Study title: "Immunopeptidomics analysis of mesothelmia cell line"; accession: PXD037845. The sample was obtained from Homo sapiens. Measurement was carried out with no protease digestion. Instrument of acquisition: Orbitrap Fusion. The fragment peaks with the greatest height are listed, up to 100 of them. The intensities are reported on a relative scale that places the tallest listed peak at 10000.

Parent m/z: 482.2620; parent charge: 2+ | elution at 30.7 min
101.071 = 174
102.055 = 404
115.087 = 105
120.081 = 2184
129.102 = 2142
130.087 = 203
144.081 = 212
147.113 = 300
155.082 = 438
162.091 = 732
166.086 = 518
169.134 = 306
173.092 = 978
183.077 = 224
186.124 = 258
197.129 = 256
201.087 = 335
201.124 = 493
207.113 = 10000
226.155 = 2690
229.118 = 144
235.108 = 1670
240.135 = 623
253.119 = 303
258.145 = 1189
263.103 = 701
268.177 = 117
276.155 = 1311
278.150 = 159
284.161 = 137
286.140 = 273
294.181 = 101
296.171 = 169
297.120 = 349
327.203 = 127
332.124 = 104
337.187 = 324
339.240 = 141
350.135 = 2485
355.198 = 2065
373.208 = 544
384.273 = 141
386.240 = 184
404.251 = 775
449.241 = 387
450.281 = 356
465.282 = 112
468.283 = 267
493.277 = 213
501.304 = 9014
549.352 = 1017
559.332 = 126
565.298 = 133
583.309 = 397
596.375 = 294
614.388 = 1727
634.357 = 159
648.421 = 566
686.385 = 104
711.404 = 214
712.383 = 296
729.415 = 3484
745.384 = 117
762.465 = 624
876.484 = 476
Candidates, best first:
- SFDIPKEK (99%)
Modifications: none | Chemical formula: C44H70N10O14 | Precursor mass error: +2.2 ppm | Intensity explained: 79% | Bonds covered: 7 of 7 | Protein's organism: Homo sapiens | Observed mass: 962.509 Da
What each peak is: {"147.11": "y1", "276.16": "y2", "404.25": "y3", "501.30": "y4", "614.39": "y5", "729.42": "y6", "876.48": "y7", "235.11": "b2", "350.14": "b3", "129.10": "y1-H2O", "130.09": "y1-NH3", "258.15": "y2-H2O", "386.24": "y3-H2O", "596.38": "y5-H2O", "711.40": "y6-H2O", "712.38": "y6-NH3", "332.12": "b3-H2O", "207.11": "a2", "201.12": "int. DI-CO", "226.16": "int. PK", "229.12": "int. DI", "263.10": "int. FD", "337.19": "int. PKE-H2O", "339.24": "int. IPK", "355.20": "int. PKE", "468.28": "int. IPKE", "102.06": "imm(E)", "120.08": "imm(F)"}